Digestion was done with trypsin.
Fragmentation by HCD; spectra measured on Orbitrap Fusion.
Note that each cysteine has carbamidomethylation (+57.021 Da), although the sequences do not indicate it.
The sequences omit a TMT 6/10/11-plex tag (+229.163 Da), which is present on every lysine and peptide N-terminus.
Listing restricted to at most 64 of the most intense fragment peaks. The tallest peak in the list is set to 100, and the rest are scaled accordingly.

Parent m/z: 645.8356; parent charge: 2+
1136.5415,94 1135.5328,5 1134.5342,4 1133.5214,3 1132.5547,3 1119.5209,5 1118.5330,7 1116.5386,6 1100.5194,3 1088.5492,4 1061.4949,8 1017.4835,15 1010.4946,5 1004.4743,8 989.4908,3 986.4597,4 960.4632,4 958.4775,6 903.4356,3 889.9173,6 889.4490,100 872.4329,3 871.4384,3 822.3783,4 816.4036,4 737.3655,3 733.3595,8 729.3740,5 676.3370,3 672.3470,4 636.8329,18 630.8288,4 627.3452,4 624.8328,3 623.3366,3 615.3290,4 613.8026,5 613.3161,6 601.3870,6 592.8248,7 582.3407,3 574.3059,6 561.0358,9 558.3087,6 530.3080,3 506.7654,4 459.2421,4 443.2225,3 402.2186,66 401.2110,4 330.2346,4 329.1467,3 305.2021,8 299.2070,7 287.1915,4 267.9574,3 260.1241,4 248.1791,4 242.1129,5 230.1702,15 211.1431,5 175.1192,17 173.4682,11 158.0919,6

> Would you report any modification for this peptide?
Yes, namely deamidation on N2.

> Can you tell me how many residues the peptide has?
13 amino acid residues.

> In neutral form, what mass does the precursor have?
The m/z less the proton mass (1.00728), all multiplied by 2, is 1289.657 Da.

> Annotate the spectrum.
y1 at 175.1192 | y8 at 676.3370 | y9 at 733.3595 | y11 at 889.4490 | y12 at 1004.4743 | b1 at 287.1915 | b2 at 402.2186 | b3 at 459.2421 | b4 at 558.3087 | b5 at 615.3290 | b6 at 672.3470 | b7 at 729.3740 | b8 at 816.4036 | b9 at 903.4356 | b10 at 960.4632 | b11 at 1017.4835 | b12 at 1116.5386 | y1-NH3 at 158.0919 | y11-H2O at 871.4384 | y12-H2O at 986.4597 | a11 at 989.4908 | a12 at 1088.5492 | parent-H2O^2 at 636.8329 | int(N(deam)GVG) at 329.1467 | tag ion at 230.1702

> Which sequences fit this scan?
- GN(deam)GVGGGSSGGVR, 0.99

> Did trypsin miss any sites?
No.

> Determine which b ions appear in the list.
b1, b2, b3, b4, b5, b6, b7, b8, b9, b10, b11 and b12.

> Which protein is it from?
Uncharacterized protein (CHLRE_12g532850v5, A0A2K3D4Y6), residues 623 to 635.

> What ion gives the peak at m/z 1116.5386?
m/z 1116.5386 represents b12, namely the first 12 residues (GNGVGGGSSGGV), charge 1+.